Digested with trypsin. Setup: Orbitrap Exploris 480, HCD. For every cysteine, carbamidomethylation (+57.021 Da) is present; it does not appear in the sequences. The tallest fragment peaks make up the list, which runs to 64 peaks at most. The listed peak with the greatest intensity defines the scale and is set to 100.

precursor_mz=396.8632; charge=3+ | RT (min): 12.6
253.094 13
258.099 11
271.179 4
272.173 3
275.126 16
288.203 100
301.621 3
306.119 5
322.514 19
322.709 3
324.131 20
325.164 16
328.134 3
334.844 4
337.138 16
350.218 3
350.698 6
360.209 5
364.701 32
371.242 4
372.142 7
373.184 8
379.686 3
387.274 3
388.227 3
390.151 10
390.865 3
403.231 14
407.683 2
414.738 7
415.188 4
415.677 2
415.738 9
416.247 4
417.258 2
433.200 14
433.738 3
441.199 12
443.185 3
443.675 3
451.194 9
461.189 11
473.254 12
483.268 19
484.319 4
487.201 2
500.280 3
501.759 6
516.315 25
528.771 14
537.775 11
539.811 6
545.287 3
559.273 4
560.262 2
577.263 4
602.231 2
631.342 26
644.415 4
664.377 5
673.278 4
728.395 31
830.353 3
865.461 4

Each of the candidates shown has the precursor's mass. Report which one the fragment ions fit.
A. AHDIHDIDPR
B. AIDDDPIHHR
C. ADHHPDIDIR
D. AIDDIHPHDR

Best fit: C

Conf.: 99%
Assignments: 253.094: int(DH), 271.179: y2-NH3, 275.126: int(HH), 288.203: y2, 306.119: b3-H2O, 324.131: b3, 328.134: b6-H2O^2, 334.844: y8^3, 337.138: b6^2, 364.701: y6^2, 373.184: y9^3, 390.151: int(DHH), 403.231: y3, 441.199: int(PDID), 451.194: b8^2, 461.189: b4, 501.759: y8^2, 516.315: y4, 559.273: y9^2, 631.342: y5, 728.395: y6, 865.461: y7